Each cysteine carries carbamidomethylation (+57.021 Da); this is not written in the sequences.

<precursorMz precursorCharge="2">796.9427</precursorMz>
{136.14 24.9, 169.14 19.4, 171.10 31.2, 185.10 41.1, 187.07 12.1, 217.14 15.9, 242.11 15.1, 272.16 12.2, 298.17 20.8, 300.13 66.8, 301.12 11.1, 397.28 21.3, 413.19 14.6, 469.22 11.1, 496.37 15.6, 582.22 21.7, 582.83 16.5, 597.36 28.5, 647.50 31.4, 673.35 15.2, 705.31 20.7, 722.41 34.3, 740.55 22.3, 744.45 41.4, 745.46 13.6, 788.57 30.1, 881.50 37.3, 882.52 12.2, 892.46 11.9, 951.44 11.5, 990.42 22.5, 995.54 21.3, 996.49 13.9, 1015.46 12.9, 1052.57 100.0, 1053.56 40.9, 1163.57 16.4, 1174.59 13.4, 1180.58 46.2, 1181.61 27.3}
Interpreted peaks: 171.10 b2; 185.10 y1; 272.16 a3; 298.17 y2; 300.13 b3; 397.28 y3; 413.19 b4; 496.37 y4; 597.36 y5; 647.50 y11²⁺; 740.55 y13²⁺; 744.45 y6; 745.46 y6 iso1; 881.50 y7; 882.52 y7 iso1; 995.54 y8; 996.49 b9; 1052.57 y9; 1053.56 y9 iso1; 1163.57 y10-NH3; 1180.58 y10; 1181.61 y10 iso1
Top hit: LGELQGNHFTVVLR[Label:13C(6)15N(4)]
Confidence in the match: 99%
Competing matches: nothing close
PTMs: a heavy SILAC label on R14 | Mass error: -0.1 ppm | Matched intensity: 68% | Bonds covered: 13 of 13 | Protein match: Pseudouridylate synthase 7 homolog (PUS7, Q96PZ0) | Location: 337-350

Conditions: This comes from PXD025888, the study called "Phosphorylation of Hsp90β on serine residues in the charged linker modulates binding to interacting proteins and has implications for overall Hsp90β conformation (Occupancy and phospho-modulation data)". Species of origin: Homo sapiens. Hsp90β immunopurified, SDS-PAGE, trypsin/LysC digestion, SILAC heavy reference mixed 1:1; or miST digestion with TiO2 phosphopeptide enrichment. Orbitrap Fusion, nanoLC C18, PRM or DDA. Data were collected on Orbitrap Fusion. MS2 resolution: low (0.5 m/z tolerance).